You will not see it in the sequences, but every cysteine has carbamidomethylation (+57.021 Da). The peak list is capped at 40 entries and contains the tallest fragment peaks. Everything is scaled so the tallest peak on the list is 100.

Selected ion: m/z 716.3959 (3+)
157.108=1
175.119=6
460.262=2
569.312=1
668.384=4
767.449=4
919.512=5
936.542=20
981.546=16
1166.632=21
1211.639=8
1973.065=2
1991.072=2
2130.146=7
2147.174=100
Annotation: 175.119 -> y1; 936.542 -> y7; 1166.632 -> y9; 1991.072 -> y17; 569.312 -> b5; 668.384 -> b6; 767.449 -> b7; 981.546 -> b9; 1211.639 -> b11; 1973.065 -> b17; 157.108 -> y1-H2O; 919.512 -> y7-NH3; 460.262 -> y7-NH3++; 2147.174 -> parent
Matches:
  RLQGNVVVDTEPFFLTRR (90%)
Modifications: none
Elemental formula: C96H155N29O27
Mass error: +0.5 ppm
Share of listed intensity explained: 96%
Cleavages seen: 7 of 17
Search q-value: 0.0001
From protein: Putative creatinase (pepQ, A0A060HJK0)
Observed mass: 2146.166 Da
Order not shown by the fragments: L2-N5, V8-D9, T10-E11, P12-R17

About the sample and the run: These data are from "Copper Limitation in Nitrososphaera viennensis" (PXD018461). The sample was obtained from Nitrososphaera viennensis EN76. Conditions of this sample: strain: EN76; material: cells; treatment: copper limitation (TETA chelator); time: 13 days; extract: TRIzol protein extract. Digestion of the proteins employed trypsin. Acquisition instrument: Q Exactive Plus. The peak lists were processed by MaxQuant, which moves fragments of known charge to their 1+ m/z.